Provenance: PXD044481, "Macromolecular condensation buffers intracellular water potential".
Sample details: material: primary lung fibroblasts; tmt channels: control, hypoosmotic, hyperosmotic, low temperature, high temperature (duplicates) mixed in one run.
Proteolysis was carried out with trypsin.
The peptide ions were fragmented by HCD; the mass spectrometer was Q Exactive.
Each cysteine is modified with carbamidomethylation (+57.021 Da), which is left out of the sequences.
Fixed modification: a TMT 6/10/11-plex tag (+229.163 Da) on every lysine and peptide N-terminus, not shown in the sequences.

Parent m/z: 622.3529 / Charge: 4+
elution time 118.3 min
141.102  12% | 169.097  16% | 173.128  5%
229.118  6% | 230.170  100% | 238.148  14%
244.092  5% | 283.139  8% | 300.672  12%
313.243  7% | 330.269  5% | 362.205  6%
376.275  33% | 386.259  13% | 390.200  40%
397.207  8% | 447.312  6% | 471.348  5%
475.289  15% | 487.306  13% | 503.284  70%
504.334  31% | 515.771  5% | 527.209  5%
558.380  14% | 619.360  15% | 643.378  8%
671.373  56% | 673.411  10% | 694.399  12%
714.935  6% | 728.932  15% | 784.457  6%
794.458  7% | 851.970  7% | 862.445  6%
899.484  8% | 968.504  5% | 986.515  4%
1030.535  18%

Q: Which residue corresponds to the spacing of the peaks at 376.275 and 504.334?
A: Peak-to-peak difference 128.059; matches glutamine (Q), residue mass 128.059.

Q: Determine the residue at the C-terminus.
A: The residue is lysine (K).

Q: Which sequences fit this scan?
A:
- CIPALDSLKPANEDQK, almost certain

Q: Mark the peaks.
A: 141.10 (int. PA-CO) | 169.10 (int. PA) | 229.12 (int. LD) | 230.17 (whole tag) | 244.09 (int. NE) | 283.14 (int. PAN) | 362.21 (a1) | 376.28 (y1) | 390.20 (b1) | 397.21 (int. PALD) | 471.35 (int. LK) | 475.29 (a2) | 487.31 (y2-NH3) | 503.28 (b2) | 504.33 (y2) | 515.77 (y7^2+) | 527.21 (int. PANED) | 558.38 (int. SLK) | 619.36 (y3) | 643.38 (a4) | 671.37 (b4) | 673.41 (int. DSLK) | 694.40 (y8^2+) | 728.93 (b9^2+) | 784.46 (b5) | 794.46 (y10^2+) | 851.97 (y11^2+) | 862.45 (y5) | 899.48 (b6) | 968.50 (b7-H2O) | 986.52 (b7) | 1030.54 (y7)